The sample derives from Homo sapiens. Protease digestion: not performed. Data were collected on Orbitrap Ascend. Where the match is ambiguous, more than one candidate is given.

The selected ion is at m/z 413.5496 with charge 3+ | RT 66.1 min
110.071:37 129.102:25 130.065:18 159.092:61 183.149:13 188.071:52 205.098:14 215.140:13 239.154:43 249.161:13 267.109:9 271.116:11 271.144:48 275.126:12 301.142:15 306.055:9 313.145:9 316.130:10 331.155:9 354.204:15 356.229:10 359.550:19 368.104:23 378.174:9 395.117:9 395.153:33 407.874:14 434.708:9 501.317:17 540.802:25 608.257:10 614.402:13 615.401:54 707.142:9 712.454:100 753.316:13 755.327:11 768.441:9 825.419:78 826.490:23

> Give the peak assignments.
205.10 is y1, 608.26 is y4, 755.33 is y5, 434.71 is y6 2+, 768.44 is b6, 316.13 is y2-H2O, 354.20 is b3-NH3, 407.87 is prec-NH3 3+, 110.07 is immonium H, 159.09 is immonium W

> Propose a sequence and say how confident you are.
KELLFHHEW
Assignment confidence: secure, 99%

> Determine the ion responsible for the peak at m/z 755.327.
That's y5 at m/z 755.327, in other words the last 5 residues (FHHEW), charge 1+.

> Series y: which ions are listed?
y1, y4, y5 and y6.

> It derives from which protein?
Transportin-1 (TNPO1, Q92973), residues 411 to 419.